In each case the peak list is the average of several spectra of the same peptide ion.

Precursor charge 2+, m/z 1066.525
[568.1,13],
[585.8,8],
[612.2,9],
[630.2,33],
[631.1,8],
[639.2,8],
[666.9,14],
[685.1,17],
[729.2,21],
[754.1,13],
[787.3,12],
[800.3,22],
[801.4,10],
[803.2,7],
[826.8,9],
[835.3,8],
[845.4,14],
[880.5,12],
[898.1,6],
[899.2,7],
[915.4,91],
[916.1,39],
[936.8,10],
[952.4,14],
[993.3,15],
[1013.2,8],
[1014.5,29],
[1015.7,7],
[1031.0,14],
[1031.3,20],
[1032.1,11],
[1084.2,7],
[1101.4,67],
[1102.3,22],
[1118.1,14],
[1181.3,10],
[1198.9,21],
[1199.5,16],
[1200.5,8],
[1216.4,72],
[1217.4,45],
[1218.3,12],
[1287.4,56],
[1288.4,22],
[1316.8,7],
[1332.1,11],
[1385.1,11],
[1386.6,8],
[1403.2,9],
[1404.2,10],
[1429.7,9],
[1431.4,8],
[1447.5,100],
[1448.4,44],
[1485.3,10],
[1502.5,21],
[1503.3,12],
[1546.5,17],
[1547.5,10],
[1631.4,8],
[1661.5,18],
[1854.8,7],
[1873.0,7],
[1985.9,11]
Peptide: EVLEDVC(cam)ADSVDAVQELIK
ID confidence: confident
Modified residues: carbamidomethylation on C7
Formula: C90H150N22O35S
Theoretical neutral mass: 2131.0355 Da
Explained intensity: 73%
Backbone bonds with an ion: 12 of 18
From protein: Kalirin (Kalrn, P97924)
Residues: 645-663
Order not fixed by the main ion series: E1-V2, L3-E4, Q15-K19
Fragment assignments: 568.1 = b5-H2O; 612.2 = y5-H2O; 630.2 = y5; 631.1 = y5 isotope; 685.1 = b6; 729.2 = y6; 800.3 = y7; 801.4 = y7 isotope; 845.4 = b7; 898.1 = b8-H2O; 899.2 = b8-NH3; 915.4 = y8; 916.1 = b8; 952.4 = y17++; 1013.2 = b9-H2O; 1014.5 = y9; 1031.3 = b9; 1084.2 = y10-NH3; 1101.4 = y10; 1102.3 = y10 isotope; 1118.1 = b10; 1199.5 = y11-NH3 or b11-H2O; 1216.4 = y11; 1287.4 = y12; 1288.4 = y12 isotope; 1403.2 = b13; 1447.5 = y13; 1448.4 = y13 isotope; 1502.5 = b14; 1503.3 = b14 isotope; 1546.5 = y14; 1547.5 = y14 isotope; 1661.5 = y15; 1854.8 = b17-H2O; 1985.9 = b18 or y18-NH3

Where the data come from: The sample is from Rattus norvegicus. Ion dissociation was performed by CID. Fragments were measured at unit resolution, so match them within 0.5 m/z.